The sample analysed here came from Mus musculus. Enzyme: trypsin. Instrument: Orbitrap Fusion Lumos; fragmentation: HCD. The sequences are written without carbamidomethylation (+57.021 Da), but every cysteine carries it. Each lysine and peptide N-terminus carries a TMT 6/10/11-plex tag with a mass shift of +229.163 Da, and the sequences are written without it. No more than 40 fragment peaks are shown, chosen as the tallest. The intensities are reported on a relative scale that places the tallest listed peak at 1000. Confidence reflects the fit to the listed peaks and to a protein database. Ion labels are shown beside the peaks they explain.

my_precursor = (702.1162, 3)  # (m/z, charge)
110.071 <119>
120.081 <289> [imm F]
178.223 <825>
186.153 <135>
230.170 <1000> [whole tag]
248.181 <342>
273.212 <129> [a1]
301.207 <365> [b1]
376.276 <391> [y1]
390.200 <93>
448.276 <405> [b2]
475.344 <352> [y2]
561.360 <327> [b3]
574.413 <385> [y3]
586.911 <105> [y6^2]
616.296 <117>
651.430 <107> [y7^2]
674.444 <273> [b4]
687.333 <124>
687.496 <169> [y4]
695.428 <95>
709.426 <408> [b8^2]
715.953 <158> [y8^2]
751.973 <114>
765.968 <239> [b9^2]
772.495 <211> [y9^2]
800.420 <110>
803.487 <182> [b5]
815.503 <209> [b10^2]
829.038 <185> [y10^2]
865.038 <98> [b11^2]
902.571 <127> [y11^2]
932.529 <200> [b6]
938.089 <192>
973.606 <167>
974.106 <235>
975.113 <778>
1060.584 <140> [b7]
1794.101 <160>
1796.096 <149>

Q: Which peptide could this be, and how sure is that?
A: AFLIEEQKIVVK
Chance of being right: 0.99